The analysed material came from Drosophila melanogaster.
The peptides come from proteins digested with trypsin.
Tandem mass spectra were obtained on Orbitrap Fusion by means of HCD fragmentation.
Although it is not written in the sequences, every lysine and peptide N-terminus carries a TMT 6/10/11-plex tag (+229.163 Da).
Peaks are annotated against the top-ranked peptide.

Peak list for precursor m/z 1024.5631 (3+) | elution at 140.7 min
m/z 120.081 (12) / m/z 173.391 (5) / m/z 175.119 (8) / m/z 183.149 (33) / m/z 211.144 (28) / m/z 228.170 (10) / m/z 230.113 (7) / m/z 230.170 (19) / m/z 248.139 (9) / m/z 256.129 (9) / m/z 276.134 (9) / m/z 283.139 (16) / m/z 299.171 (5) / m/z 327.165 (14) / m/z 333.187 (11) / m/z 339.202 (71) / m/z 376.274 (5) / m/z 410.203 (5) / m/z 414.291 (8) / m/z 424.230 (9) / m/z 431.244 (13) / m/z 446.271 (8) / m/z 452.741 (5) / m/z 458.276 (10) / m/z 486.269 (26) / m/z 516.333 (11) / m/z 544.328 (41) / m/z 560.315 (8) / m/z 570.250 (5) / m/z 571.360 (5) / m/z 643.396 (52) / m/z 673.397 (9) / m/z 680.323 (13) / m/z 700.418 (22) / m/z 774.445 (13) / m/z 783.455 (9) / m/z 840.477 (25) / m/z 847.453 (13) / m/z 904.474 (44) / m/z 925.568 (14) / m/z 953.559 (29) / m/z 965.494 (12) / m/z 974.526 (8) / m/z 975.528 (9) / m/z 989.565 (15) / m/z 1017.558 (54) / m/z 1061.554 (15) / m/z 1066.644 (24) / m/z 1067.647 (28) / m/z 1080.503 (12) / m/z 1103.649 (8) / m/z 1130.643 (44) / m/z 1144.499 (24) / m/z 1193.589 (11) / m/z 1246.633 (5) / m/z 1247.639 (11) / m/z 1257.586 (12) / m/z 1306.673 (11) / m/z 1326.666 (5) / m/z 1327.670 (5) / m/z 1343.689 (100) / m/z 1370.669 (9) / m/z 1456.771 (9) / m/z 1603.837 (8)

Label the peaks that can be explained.
* 120.081 = imm F
* 175.119 = y1
* 183.149 = internal IP-CO
* 211.144 = internal IP
* 230.170 = cleaved tag
* 248.139 = internal QF-CO
* 276.134 = internal QF
* 283.139 = internal PGQ
* 333.187 = y3
* 339.202 = internal PLQ
* 431.244 = b2
* 446.271 = y4
* 486.269 = internal PLQF
* 516.333 = a3
* 544.328 = b3
* 560.315 = y5
* 570.250 = internal PGQSAE
* 643.396 = b4
* 673.397 = y6
* 700.418 = b5
* 774.445 = y7
* 783.455 = b6-CH4SO
* 840.477 = b7-CH4SO
* 847.453 = b6
* 904.474 = b7
* 953.559 = b8-CH4SO
* 974.526 = y9
* 975.528 = y9 iso1
* 989.565 = a8
* 1017.558 = b8
* 1061.554 = y10
* 1066.644 = b9-CH4SO
* 1067.647 = b9-CH4SO iso1
* 1130.643 = b9
* 1246.633 = y12
* 1326.666 = y13-NH3
* 1327.670 = y13-NH3 iso1
* 1343.689 = y13
* 1456.771 = y14
* 1603.837 = y15

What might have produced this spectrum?
SNLVGM(+15.99)GIIPLQFLPGQSAETLNLTGR
Match probability: 0.99

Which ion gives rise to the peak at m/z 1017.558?
Peak m/z 1017.558 -> b8: the first 8 residues (SNLVGMGI), charge 1+.